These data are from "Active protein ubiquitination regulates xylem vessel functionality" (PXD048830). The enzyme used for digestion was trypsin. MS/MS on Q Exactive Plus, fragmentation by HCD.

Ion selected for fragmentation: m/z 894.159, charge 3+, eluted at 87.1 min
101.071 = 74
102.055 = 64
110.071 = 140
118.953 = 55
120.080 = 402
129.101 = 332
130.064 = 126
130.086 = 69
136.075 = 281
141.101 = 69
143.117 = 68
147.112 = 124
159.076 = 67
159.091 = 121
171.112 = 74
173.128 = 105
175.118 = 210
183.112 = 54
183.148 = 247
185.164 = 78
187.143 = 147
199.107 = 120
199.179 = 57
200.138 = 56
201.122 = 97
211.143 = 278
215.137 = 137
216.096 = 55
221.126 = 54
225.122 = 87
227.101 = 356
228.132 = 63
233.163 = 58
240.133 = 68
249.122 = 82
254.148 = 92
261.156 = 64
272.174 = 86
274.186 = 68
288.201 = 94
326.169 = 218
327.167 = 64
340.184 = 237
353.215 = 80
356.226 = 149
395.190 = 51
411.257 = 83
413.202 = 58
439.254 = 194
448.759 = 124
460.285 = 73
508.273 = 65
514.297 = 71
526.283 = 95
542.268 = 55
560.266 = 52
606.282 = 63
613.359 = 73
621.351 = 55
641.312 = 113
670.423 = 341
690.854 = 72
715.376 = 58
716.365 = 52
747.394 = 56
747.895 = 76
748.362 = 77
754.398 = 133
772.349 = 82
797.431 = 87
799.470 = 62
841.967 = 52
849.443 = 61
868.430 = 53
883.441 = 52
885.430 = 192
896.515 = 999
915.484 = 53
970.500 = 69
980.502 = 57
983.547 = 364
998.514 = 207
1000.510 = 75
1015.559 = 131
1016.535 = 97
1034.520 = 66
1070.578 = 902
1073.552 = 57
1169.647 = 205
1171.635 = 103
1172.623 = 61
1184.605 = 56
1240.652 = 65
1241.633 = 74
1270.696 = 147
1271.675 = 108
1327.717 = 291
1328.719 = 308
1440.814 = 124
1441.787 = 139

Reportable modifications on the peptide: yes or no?
Yes. Reportable: a diglycine remnant of ubiquitin on K10.

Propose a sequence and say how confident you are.
LPEVSLDMLK[+114.0429]LGTVSSPEPISVVR - firm, 99%

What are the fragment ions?
896.515,y8
1070.578,y10
983.547,y9
227.101,int(PE)
670.423,y6
1328.719,y13 isotope
1327.717,y13
211.143,b2
183.148,a2
340.184,b3
326.169,int(PEV)
175.118,y1
998.514,b9
1169.647,y11
439.254,b4
885.430,b8
356.226,y3-17
1270.696,y12
754.398,b7
1440.814,y14
448.759,y8^2
199.107,int(PE-28)
641.312,int(PEVSLD)
173.128,int(SL-28)
201.122,int(SL)
526.283,b5
797.431,b14-17^2
411.257,a4
747.895,b13-17^2
171.112,int(LG)
460.285,y4
514.297,int(K[+114.0429]LGT)
143.117,int(LG-28)
274.186,y2
159.076,int(GT)
508.273,b5-18
1240.652,b10
102.055,E immonium
799.470,y7
849.443,b15^2
413.202,int(PEVS)
980.502,b9-18
747.394,b13-18^2
621.351,b6-18
183.112,int(SL-18)
841.967,y15^2

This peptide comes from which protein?
Bidirectional sugar transporter SWEET11 (SWEET11, Q9SMM5), residues 233 to 256.

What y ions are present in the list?
y1, y2, y4, y6, y7, y8, y9, y10, y11, y12, y13, y14 and y15.